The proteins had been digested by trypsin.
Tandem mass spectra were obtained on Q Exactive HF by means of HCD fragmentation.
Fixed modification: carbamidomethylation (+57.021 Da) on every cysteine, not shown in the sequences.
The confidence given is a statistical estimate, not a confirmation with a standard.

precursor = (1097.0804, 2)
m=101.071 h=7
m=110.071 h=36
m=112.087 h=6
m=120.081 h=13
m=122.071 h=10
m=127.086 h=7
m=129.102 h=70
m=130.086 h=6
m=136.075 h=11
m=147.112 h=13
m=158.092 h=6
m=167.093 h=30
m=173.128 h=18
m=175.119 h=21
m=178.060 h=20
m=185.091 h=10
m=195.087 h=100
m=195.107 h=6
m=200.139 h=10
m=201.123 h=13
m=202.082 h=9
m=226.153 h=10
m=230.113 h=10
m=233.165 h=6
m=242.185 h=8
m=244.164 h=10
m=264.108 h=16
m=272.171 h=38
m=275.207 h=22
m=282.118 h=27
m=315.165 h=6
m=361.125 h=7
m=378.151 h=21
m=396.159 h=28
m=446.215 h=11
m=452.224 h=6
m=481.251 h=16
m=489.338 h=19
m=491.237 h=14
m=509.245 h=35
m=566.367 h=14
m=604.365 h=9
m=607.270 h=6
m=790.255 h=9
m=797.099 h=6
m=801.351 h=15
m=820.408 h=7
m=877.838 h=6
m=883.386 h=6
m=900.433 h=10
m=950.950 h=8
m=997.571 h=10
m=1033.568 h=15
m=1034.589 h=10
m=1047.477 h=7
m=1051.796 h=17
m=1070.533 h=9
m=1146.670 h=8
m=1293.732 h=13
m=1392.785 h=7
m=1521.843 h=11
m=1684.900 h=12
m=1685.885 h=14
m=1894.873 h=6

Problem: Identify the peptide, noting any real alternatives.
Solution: GHSNIYEVFLTQTVDTLKK (0.99)

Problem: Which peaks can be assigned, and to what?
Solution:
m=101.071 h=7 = Q immonium
m=110.071 h=36 = H immonium
m=112.087 h=6 = unknown
m=120.081 h=13 = F immonium
m=122.071 h=10 = unknown
m=127.086 h=7 = unknown
m=129.102 h=70 = y1-H2O
m=130.086 h=6 = y1-NH3
m=136.075 h=11 = Y immonium
m=147.112 h=13 = y1
m=158.092 h=6 = unknown
m=167.093 h=30 = a2
m=173.128 h=18 = internal TV-CO
m=175.119 h=21 = unknown
m=178.060 h=20 = unknown
m=185.091 h=10 = unknown
m=195.087 h=100 = b2
m=195.107 h=6 = unknown
m=200.139 h=10 = unknown
m=201.123 h=13 = internal TV
m=202.082 h=9 = internal SN
m=226.153 h=10 = unknown
m=230.113 h=10 = internal TQ
m=233.165 h=6 = unknown
m=242.185 h=8 = internal LK
m=244.164 h=10 = unknown
m=264.108 h=16 = b3-H2O
m=272.171 h=38 = unknown
m=275.207 h=22 = y2
m=282.118 h=27 = b3
m=315.165 h=6 = internal SNI
m=361.125 h=7 = unknown
m=378.151 h=21 = b4-H2O
m=396.159 h=28 = b4
m=446.215 h=11 = unknown
m=452.224 h=6 = internal HSNI
m=481.251 h=16 = a5
m=489.338 h=19 = y4
m=491.237 h=14 = b5-H2O
m=509.245 h=35 = b5
m=566.367 h=14 = unknown
m=604.365 h=9 = y5
m=607.270 h=6 = unknown
m=790.255 h=9 = unknown
m=797.099 h=6 = unknown
m=801.351 h=15 = b7
m=820.408 h=7 = unknown
m=877.838 h=6 = unknown
m=883.386 h=6 = b8-NH3
m=900.433 h=10 = unknown
m=950.950 h=8 = unknown
m=997.571 h=10 = unknown
m=1033.568 h=15 = unknown
m=1034.589 h=10 = unknown
m=1047.477 h=7 = b9
m=1051.796 h=17 = unknown
m=1070.533 h=9 = unknown
m=1146.670 h=8 = y10
m=1293.732 h=13 = y11
m=1392.785 h=7 = unknown
m=1521.843 h=11 = y13
m=1684.900 h=12 = y14
m=1685.885 h=14 = unknown
m=1894.873 h=6 = unknown